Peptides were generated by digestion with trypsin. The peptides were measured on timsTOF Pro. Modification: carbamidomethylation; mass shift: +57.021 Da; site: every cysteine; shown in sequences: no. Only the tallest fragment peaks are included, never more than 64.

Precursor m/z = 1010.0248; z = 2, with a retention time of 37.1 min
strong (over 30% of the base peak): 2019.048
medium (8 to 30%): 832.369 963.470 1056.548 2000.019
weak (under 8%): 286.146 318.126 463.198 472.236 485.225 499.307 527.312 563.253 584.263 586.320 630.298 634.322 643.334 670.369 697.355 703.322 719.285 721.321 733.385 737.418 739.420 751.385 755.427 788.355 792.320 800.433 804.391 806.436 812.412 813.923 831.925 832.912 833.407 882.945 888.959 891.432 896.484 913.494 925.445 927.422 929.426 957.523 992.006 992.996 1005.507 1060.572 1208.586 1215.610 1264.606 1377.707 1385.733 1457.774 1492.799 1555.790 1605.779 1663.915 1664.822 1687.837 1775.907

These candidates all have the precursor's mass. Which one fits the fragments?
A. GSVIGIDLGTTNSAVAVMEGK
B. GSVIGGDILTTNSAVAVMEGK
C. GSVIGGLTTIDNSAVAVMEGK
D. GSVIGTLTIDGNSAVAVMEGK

A, i.e. GSVIGIDLGTTNSAVAVMEGK.

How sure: 99%
Fragment assignments:
* 527.312 = b6
* 634.322 = y6
* 733.385 = y7
* 737.418 = b8-H2O
* 755.427 = b8
* 831.925 = y17 2+
* 913.494 = b10
* 1005.507 = y10
* 1215.610 = b13
* 1264.606 = y13
* 1377.707 = y14
* 1385.733 = b15
* 1775.907 = y18